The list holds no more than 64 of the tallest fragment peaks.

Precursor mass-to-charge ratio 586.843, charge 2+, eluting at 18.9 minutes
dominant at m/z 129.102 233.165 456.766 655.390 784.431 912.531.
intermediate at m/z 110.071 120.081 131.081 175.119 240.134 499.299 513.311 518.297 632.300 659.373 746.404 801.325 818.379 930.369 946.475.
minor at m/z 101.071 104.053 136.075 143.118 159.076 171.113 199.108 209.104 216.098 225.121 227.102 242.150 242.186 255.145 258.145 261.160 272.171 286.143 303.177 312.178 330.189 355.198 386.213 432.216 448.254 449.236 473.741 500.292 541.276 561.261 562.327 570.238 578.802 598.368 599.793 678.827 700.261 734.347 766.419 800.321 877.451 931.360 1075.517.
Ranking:
#1 FLKEGVLNPR 0.99
Elemental formula: C54H89N15O14
Share of listed intensity explained: 53%
Backbone bonds with an ion: 9 of 9
Protein's organism: Akkermansia muciniphila
Observed mass: 1171.671 Da
Order taken from the database: none
Peak labels:
* 784.431 = y7
* 655.390 = y6
* 456.766 = y8++
* 912.531 = y8
* 233.165 = a2
* 120.081 = Imm-F
* 499.299 = y4
* 175.119 = y1
* 518.297 = b4
* 513.311 = y9++
* 240.134 = internal-KE-H2O
* 448.254 = y8-NH3++
* 272.171 = y2
* 261.160 = b2
* 598.368 = y5
* 242.186 = internal-LK
* 386.213 = y3
* 500.292 = b4-H2O
* 255.145 = y2-NH3
* 766.419 = y7-H2O
* 258.145 = internal-KE

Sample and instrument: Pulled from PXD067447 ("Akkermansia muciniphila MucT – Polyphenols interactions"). Sample organism: Akkermansia muciniphila ATCC BAA-835. Experimental condition: strain: MucT (ATCC BAA-835); material: cells; medium: basal medium; treatment: vehicle control; time: 21 h. Protease: trypsin. Fragment spectra were generated by HCD and measured on Orbitrap Exploris 480.